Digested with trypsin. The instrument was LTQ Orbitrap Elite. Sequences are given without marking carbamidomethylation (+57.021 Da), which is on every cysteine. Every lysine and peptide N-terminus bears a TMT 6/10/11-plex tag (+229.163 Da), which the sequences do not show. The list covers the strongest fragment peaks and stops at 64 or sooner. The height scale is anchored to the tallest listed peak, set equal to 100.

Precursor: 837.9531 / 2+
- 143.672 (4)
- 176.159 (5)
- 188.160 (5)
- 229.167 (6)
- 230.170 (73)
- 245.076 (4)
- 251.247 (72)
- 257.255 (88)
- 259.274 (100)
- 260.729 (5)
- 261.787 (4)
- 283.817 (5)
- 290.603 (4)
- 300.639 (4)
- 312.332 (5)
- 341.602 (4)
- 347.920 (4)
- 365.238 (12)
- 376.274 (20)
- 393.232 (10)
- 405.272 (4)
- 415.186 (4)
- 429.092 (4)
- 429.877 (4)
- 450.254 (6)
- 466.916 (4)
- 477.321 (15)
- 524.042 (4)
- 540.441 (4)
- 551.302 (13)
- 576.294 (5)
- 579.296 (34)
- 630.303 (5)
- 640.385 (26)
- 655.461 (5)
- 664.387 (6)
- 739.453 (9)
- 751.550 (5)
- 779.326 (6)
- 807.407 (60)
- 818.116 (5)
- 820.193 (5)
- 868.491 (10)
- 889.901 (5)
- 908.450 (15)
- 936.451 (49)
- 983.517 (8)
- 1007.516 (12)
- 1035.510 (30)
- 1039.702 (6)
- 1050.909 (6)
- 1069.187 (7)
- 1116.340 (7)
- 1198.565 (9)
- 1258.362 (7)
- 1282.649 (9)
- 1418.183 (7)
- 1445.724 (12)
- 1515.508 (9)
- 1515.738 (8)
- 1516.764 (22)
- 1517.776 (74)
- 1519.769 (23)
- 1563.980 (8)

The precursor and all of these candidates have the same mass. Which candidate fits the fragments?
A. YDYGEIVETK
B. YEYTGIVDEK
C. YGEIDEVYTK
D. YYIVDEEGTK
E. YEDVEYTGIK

The answer is C. Matched b and y ions stand at 5 for A, 3 for B, 13 for C, 5 for D and 3 for E.

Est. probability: 0.99
Peaks accounted for: 230.170 -> whole tag; 807.407 -> b5+; 936.451 -> b6+; 579.296 -> b3+; 1035.510 -> b7+; 640.385 -> y3+; 376.274 -> y1+; 908.450 -> a6+; 477.321 -> y2+; 551.302 -> a3+; 1007.516 -> a7+; 365.238 -> a1+; 868.491 -> y5+; 393.232 -> b1+; 739.453 -> y4+; 1198.565 -> b8+; 983.517 -> y6+; 450.254 -> b2+